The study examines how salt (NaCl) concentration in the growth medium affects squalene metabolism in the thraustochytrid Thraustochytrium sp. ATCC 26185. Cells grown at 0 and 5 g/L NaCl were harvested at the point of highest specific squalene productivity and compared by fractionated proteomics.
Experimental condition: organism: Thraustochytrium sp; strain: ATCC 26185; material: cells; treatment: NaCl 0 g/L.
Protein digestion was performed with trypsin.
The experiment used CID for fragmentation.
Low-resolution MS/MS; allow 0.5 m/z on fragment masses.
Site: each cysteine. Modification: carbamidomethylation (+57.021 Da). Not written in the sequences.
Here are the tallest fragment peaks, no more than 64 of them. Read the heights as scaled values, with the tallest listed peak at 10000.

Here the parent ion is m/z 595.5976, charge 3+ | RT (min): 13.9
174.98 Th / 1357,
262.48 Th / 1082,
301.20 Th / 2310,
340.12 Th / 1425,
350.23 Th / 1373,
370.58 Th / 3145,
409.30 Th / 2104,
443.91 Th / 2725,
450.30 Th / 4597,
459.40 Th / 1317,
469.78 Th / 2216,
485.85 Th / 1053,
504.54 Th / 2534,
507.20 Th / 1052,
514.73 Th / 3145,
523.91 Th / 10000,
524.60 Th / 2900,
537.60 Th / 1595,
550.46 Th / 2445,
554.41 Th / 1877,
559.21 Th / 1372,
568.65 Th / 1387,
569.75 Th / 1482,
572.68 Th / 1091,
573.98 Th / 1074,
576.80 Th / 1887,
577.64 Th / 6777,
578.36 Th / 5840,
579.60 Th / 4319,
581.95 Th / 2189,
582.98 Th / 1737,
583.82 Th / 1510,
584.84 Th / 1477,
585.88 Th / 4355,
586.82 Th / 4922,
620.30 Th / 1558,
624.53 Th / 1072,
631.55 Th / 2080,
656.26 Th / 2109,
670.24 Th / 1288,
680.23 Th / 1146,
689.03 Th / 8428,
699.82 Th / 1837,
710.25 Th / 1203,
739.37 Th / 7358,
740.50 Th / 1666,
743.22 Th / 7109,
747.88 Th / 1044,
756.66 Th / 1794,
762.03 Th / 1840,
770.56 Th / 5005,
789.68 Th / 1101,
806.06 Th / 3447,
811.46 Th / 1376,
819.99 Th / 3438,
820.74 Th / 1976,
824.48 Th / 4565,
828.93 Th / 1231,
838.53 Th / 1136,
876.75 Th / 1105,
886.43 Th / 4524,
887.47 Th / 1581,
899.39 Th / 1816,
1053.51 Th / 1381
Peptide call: HYSHVDCPGHADYVK, 99%
Modified residues: only the fixed ones | Elemental formula: C78H109N23O24S | Mass error: -1.5 ppm | Explained intensity: 48% | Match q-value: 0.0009 | Precursor neutral mass: 1783.771 Da | Order not fixed by the main ion series: S3-V5, P8-G9, H10-A11
Explained peaks:
409.30,y3+
886.43,y8+
443.91,y8++
523.91,y9++
743.22,y13++
824.48,y14++
301.20,b2+
624.53,b5+
739.37,b6+
370.58,b6++
899.39,b7+
450.30,b7++
1053.51,b9+
631.55,b11++
689.03,b12++
770.56,b13++
819.99,b14++
586.82,b10-H2O++
507.20,b4-H2O+ or y4-NH3+
740.50,b6+ iso1
887.47,y8+ iso1